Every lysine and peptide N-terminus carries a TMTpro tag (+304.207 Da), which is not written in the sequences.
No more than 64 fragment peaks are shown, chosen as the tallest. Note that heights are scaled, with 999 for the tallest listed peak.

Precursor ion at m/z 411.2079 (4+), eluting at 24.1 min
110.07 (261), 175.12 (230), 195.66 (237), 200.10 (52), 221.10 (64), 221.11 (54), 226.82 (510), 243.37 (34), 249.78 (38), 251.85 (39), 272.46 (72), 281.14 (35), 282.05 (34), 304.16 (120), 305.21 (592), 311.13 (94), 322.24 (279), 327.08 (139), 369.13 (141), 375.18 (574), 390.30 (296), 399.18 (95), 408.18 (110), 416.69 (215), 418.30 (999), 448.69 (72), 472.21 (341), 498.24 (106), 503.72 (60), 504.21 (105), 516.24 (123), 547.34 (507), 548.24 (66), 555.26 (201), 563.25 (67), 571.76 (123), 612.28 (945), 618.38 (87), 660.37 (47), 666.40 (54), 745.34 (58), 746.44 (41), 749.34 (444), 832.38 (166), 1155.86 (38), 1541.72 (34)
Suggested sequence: IEAQM(ox)HGGGHER
Match confidence: very strong, 99%
Also possible: none close
Modifications: oxidation on M5
Molecular formula: C61[13C]7H109N21[15N]2O22S
Theoretical neutral mass: 1640.8014 Da
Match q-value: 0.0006
Assigned peaks:
110.07 261 imm(H)
175.12 230 y1
195.66 237 ?
200.10 52 AQ internal
221.10 64 ?
221.11 54 y3++
226.82 510 ?
243.37 34 ?
249.78 38 ?
251.85 39 ?
272.46 72 ?
281.14 35 ?
282.05 34 ?
304.16 120 y2
305.21 592 whole tag
311.13 94 ?
322.24 279 ?
327.08 139 ?
369.13 141 ?
375.18 574 y7++
390.30 296 a1
399.18 95 ?
408.18 110 ?
416.69 215 y8-CH4SO++
418.30 999 b1
448.69 72 y8++
472.21 341 ?
498.24 106 y4
503.72 60 y9-H2O++
504.21 105 y9-NH3++
516.24 123 y10-CH4SO++
547.34 507 b2
548.24 66 y10++
555.26 201 y5
563.25 67 ?
571.76 123 ?
612.28 945 y6
618.38 87 b3
660.37 47 ?
666.40 54 ?
745.34 58 ?
746.44 41 b4
749.34 444 y7
832.38 166 y8-CH4SO
1155.86 38 ?
1541.72 34 ?

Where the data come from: The sample was digested using trypsin. Which instrument? Orbitrap Fusion Lumos.